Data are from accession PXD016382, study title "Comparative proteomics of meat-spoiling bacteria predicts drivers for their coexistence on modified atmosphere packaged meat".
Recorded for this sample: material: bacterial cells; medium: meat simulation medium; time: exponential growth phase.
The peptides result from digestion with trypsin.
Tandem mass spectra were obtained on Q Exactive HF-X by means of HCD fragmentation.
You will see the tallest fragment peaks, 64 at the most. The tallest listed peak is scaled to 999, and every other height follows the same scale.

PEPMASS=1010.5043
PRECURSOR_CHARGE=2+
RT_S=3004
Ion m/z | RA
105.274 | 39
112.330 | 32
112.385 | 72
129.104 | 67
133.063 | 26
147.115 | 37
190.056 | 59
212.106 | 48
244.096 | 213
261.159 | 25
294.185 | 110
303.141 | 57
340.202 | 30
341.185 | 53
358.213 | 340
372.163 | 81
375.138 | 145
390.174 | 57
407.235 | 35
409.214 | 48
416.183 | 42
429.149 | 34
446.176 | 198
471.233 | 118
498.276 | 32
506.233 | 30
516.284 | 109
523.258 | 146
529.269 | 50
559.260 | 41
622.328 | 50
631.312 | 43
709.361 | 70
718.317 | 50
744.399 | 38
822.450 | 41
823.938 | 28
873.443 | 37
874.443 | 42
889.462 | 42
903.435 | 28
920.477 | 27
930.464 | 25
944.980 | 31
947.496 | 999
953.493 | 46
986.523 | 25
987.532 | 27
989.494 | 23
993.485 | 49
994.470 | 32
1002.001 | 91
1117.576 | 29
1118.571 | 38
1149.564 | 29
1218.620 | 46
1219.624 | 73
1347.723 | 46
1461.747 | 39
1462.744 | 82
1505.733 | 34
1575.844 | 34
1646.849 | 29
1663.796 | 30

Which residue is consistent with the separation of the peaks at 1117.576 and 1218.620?
Difference 101.044, in line with threonine (T) (residue mass 101.048).

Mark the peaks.
  147.115 y1
  261.159 y2
  358.213 y3
  516.284 y5
  631.312 y6
  744.399 y7
  873.443 y8
  986.523 y9
  1117.576 y10
  1218.620 y11
  1461.747 y13
  244.096 b2
  375.138 b3
  446.176 b4
  559.260 b5
  903.435 b8
  129.104 y1-H2O
  340.202 y3-H2O
  341.185 y3-NH3
  498.276 y5-H2O
  429.149 b4-NH3
  987.532 y9 isotope
  1118.571 y10 isotope

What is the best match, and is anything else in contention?
DQMAIDKTMIELDGTPNK
P(correct): 99%

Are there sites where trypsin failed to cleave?
Number missed: 1, directly after K7.

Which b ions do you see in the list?
b2, b3, b4, b5 and b8.

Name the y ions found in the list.
y1, y2, y3, y5, y6, y7, y8, y9, y10, y11 and y13.